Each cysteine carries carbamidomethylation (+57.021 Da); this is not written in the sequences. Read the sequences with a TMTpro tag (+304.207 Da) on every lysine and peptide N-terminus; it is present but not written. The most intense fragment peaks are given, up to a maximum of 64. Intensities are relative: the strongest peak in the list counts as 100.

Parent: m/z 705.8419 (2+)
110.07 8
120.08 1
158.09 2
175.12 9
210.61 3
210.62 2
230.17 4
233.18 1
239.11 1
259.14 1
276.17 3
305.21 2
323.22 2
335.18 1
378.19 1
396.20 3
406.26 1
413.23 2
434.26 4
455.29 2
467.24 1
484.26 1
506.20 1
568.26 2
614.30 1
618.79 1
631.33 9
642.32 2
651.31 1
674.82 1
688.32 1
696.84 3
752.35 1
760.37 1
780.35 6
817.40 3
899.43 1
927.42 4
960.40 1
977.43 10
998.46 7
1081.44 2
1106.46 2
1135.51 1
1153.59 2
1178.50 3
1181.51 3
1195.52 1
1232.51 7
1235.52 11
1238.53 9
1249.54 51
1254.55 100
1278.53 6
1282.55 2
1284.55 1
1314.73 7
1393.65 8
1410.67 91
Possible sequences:
* ECGEFAHTR (99%)
PTMs: only the fixed ones
Molecular formula: C53[13C]7H92N16[15N]2O19S
Mass error: +0.7 ppm
Explained intensity: 43%
Bond coverage: 8 of 8
Taxon: Python bivittatus
Measured neutral mass: 1409.669 Da
Order not fixed by the main ion series: none
Marked peaks: Imm-H (110.07), Imm-F (120.08), y1-NH3 (158.09), y1 (175.12), y2-NH3 (259.14), y2 (276.17), whole tag (305.21), y3-NH3 (396.20), a1 (406.26), y3 (413.23), b1 (434.26), y4-NH3 (467.24), y4 (484.26), b7²⁺ (568.26), y5-NH3 (614.30), b8²⁺ (618.79), y5 (631.33), b3 (651.31), prec-H2O²⁺ (696.84), a4 (752.35), y6 (760.37), b4 (780.35), y7 (817.40), a5 (899.43), b5 (927.42), y8-NH3 (960.40), y8 (977.43), b6 (998.46), b7 (1135.51), prec (1410.67)

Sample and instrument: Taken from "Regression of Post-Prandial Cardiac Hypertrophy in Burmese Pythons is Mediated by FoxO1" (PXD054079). Organism(s): Python bivittatus. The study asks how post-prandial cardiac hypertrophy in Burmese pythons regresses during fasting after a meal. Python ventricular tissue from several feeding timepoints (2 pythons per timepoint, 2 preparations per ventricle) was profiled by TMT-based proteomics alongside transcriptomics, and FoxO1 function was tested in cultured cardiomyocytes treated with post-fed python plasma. Recorded for this sample: material: heart ventricle tissue; mixed: pooled feeding timepoints (TMT multiplex). Enzymatic digestion was performed using trypsin. The instrument in this experiment was Q Exactive HF-X. Fragment peaks have been charge-reduced to 1+ wherever their charge could be determined.